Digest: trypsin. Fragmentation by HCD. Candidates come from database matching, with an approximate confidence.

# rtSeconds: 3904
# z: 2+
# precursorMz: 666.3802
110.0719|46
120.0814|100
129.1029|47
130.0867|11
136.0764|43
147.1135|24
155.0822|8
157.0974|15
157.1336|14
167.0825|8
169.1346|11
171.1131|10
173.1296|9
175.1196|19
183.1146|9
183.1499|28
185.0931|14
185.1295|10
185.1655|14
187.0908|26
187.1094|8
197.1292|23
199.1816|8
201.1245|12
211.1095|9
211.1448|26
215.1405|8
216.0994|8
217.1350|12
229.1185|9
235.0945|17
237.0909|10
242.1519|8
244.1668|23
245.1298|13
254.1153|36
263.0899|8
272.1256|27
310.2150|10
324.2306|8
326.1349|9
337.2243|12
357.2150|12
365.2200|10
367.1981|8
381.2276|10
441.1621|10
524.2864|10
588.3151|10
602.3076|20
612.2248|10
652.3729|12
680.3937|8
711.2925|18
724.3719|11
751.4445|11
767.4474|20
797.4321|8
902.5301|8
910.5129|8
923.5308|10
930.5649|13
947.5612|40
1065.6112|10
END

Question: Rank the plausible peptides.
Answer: PSSLPVVSGITFK
Probability correct: 99%

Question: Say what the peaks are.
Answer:
imm(F): 120.08
y1-18: 129.10
y1-17: 130.09
y1: 147.11
a2: 157.10
b2-18: 167.08
b2: 185.09
b3-18: 254.12
b3: 272.13
int. LPV: 310.22
int. VSGI: 357.22
b4-18: 367.20
y6: 652.37
y7: 751.44
y9: 947.56

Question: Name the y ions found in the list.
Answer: y1, y6, y7 and y9.

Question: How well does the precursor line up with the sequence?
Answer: Error -2.9 ppm vs. calculated m/z 666.3821.